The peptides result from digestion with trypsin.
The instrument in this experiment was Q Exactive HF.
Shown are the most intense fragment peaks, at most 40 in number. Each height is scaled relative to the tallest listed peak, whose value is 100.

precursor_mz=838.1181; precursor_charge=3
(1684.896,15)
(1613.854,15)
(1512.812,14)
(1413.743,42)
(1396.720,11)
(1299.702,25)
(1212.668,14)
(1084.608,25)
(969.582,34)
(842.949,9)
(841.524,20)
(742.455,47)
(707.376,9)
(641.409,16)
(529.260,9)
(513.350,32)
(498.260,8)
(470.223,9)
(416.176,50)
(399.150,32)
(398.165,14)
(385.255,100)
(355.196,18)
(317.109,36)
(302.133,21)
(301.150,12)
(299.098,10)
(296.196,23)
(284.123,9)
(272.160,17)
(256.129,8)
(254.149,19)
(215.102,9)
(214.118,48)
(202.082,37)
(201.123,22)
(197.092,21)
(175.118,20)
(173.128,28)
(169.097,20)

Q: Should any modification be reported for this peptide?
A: No, none to report.

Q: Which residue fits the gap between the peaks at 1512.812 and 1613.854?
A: The gap amounts to 101.042; the matching residue is threonine (T) at residue mass 101.048.

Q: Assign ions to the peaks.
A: y(1) (175.118), y(3) (385.255), y(4) (513.350), y(5) (641.409), y(6) (742.455), y(7) (841.524), y(8) (969.582), y(9) (1084.608), y(10) (1212.668), y(11) (1299.702), y(12) (1413.743), y(12)^2 (707.376), y(13) (1512.812), y(14) (1613.854), y(15) (1684.896), y(15)^2 (842.949), b(2) (214.118), b(3) (301.150), b(4) (416.176), y(12)-17 (1396.720), b(2)-17 (197.092), b(3)-17 (284.123), b(4)-18 (398.165), b(4)-17 (399.150), int TV-28 (173.128), int TV (201.123), int NS (202.082), int DV (215.102), int TVA-18 (254.149), int TVA (272.160), int NSD-18 (299.098), int SDV (302.133), int NSD (317.109)

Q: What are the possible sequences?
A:
1) VNSDVLTVATVNSQDQVTQKPLR: secure

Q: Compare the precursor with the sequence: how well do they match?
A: With a calculated m/z of 838.1170, the error comes to +1.3 ppm.

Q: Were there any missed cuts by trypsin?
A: The peptide contains none.